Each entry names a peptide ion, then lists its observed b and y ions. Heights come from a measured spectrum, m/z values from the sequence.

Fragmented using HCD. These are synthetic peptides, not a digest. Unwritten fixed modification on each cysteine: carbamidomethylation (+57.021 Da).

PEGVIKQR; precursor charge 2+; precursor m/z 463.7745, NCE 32
1. 700.45 / 999 y6
2. 829.49 / 709 y7
3. 544.36 / 390 y4
4. 175.12 / 320 y1
5. 227.10 / 260 b2
6. 431.27 / 210 y3
7. 284.12 / 170 b3
8. 350.73 / 100 y6 2+
9. 383.19 / 100 b4
10. 303.18 / 90 y2
11. 415.25 / 90 y7 2+
12. 643.42 / 70 y5
13. 272.68 / 20 y4 2+

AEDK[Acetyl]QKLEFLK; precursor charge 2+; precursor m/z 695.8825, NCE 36
1. 147.11 / 999 y1
2. 260.20 / 500 y2
3. 984.50 / 310 b8
4. 536.31 / 140 y4
5. 777.49 / 140 y6
6. 201.09 / 130 b2
7. 649.39 / 130 y5
8. 407.27 / 120 y3
9. 614.28 / 110 b5
10. 855.46 / 110 b7
11. 538.33 / 100 y8 2+
12. 1131.57 / 90 b9
13. 1190.68 / 90 y9
14. 486.22 / 80 b4

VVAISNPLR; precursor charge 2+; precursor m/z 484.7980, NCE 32
1. 770.45 / 999 y7
2. 586.33 / 330 y5
3. 199.14 / 280 b2
4. 699.41 / 210 y6
5. 270.18 / 130 b3
6. 869.52 / 70 y8
7. 385.26 / 60 y3
8. 499.30 / 50 y4
9. 175.12 / 40 y1

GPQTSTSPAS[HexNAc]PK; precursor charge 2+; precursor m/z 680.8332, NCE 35
1. 244.17 / 999 y2
2. 155.08 / 539 b2
3. 283.14 / 300 b3
4. 384.19 / 270 b4
5. 471.22 / 120 b5
6. 827.39 / 100 b9
7. 147.11 / 90 y1
8. 659.30 / 90 b7
9. 977.48 / 90 y8
10. 702.37 / 80 y5
11. 789.40 / 70 y6
12. 890.45 / 60 y7
13. 1078.53 / 50 y9
14. 572.27 / 20 b6

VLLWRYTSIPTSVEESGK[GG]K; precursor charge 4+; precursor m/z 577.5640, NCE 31
1. 791.39 / 999 y6
2. 588.30 / 839 y10 2+
3. 213.16 / 629 b2
4. 533.30 / 629 y4
5. 662.35 / 599 y5
6. 1132.65 / 579 b9
7. 977.49 / 470 y8
8. 1019.57 / 330 b8
9. 446.27 / 280 y3
10. 890.46 / 250 y7
11. 1078.54 / 250 y9
12. 147.11 / 210 y1
13. 1175.59 / 190 y10
14. 389.25 / 110 y2
15. 510.29 / 70 b8 2+
16. 326.24 / 60 b3
17. 445.73 / 50 y7 2+
18. 644.84 / 40 y11 2+

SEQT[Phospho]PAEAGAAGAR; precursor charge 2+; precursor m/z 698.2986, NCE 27
1. 870.44 / 999 y10
2. 573.31 / 320 y7
3. 502.27 / 220 y6
4. 590.26 / 210 y12 2+
5. 702.35 / 190 y8
6. 217.08 / 110 b2
7. 345.14 / 100 b3
8. 374.21 / 100 y4
9. 1051.46 / 100 y11
10. 773.39 / 80 y9
11. 303.18 / 70 y3
12. 435.73 / 60 y10 2+
13. 175.12 / 40 y1
14. 1179.52 / 40 y12
15. 445.25 / 30 y5
16. 694.24 / 30 b6
17. 526.15 / 20 b4
18. 246.16 / 10 y2